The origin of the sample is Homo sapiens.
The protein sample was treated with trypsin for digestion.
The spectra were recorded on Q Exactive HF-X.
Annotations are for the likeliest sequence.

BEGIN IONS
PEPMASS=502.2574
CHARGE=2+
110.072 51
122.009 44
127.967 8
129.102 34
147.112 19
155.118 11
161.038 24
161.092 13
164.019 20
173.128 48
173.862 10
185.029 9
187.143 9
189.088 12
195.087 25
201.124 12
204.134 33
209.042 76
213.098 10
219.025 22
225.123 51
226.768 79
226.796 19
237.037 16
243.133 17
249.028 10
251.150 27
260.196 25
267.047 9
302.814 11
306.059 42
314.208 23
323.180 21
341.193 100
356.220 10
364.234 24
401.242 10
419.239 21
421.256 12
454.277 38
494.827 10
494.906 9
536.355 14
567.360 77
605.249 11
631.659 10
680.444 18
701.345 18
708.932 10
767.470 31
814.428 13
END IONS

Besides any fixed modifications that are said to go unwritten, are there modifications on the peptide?
Yes. Reportable: methylthio (MMTS) blocking on C1.

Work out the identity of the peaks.
147.112: y1 +K, 204.134: y2 +G, 341.193: y3 +H, 454.277: y4 +L, 567.360: y5 +L, 680.444: y6 +I, 767.470: y7 +S, 237.037: b2 +C[+45.9877]S, 129.102: y1-H2O, 323.180: y3-H2O, 219.025: b2-H2O, 306.059: b3-H2O, 122.009: a1, 209.042: a2, 173.128: int(SI-CO), 195.087: int(HG), 201.124: int(SI), 251.150: int(LH), 314.208: int(SIL), 364.234: int(LLH), 401.242: int(SSIL), 421.256: int(LLHG), 110.072: Imm-H

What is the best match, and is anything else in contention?
C[+45.9877]SSILLHGK
Confidence: 0.99

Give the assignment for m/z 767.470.
The peak at m/z 767.470 is y7: the last 7 residues (SILLHGK), charge 1+.

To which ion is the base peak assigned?
Ion y3 is the peak at m/z 341.193: the last 3 residues (HGK), charge 1+.